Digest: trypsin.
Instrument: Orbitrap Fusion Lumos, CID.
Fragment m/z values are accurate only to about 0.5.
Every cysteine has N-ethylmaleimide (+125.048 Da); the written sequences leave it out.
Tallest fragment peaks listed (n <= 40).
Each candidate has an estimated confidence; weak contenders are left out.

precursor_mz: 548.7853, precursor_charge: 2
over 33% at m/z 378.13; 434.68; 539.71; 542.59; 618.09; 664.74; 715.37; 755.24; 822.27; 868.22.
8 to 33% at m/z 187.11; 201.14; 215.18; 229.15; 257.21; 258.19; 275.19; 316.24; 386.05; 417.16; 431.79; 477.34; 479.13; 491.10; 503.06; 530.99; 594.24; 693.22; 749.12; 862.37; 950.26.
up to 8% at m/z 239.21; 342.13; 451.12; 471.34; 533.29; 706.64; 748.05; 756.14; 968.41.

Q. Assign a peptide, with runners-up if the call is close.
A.
1. DILHDVEQK (firm, 99%)

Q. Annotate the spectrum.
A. [(201.14, "a_2+"), (229.15, "b_2+"), (275.19, "y_2+"), (342.13, "b_3+"), (378.13, "y_6++"), (386.05, "y_3-H2O+"), (434.68, "y_7++"), (451.12, "a_4+"), (479.13, "b_4+"), (491.10, "y_8++"), (503.06, "y_4+"), (539.71, "p-H2O++"), (594.24, "b_5+"), (618.09, "y_5+"), (693.22, "b_6+"), (755.24, "y_6+"), (756.14, "y_6+ iso1"), (822.27, "b_7+"), (868.22, "y_7+"), (950.26, "b_8+")]

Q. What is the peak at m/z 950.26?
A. The ion at m/z 950.26 is b_8+, corresponding to the first 8 residues (DILHDVEQ), charge 1+.